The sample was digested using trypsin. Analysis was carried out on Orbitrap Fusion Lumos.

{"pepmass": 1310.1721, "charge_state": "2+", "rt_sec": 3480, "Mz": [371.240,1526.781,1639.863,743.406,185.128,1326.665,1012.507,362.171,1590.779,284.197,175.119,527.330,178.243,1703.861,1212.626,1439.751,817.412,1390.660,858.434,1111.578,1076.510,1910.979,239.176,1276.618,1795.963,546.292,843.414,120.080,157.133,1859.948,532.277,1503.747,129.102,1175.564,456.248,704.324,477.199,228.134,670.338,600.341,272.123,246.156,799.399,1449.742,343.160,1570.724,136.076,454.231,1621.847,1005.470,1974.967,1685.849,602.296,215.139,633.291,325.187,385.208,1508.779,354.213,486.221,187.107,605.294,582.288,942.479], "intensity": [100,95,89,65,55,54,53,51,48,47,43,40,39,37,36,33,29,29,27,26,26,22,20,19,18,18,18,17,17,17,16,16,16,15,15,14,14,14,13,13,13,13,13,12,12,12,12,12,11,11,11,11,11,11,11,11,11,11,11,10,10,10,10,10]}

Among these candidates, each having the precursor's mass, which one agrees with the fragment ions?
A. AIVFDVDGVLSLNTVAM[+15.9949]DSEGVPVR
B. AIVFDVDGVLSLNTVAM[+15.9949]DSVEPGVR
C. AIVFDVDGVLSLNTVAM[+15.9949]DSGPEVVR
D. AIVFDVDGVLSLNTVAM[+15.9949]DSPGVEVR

Answer: A (AIVFDVDGVLSLNTVAM[+15.9949]DSEGVPVR). b and y ions with a match: 19 for A, 17 for B, 17 for C and 17 for D.

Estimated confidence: 99%
Assigned peaks: 120.080 imm. F; 157.133 a2; 175.119 y1; 185.128 b2; 228.134 internal LN; 272.123 internal VDG; 284.197 b3; 354.213 y3-NH3; 362.171 internal VFD; 371.240 y3; 385.208 internal DGVL; 477.199 internal FDVD; 527.330 y5; 546.292 b5; 743.406 y7; 799.399 b8-H2O; 817.412 b8; 858.434 y8; 1005.470 y9; 1012.507 y10-CH4SO; 1076.510 y10; 1111.578 y11-CH4SO; 1175.564 y11; 1212.626 y12-CH4SO; 1276.618 y12; 1326.665 y13-CH4SO; 1390.660 y13; 1439.751 y14-CH4SO; 1503.747 y14; 1526.781 y15-CH4SO; 1590.779 y15; 1639.863 y16-CH4SO; 1685.849 y16-H2O; 1703.861 y16; 1795.963 y18-CH4SO; 1859.948 y18; 1910.979 y19-CH4SO; 1974.967 y19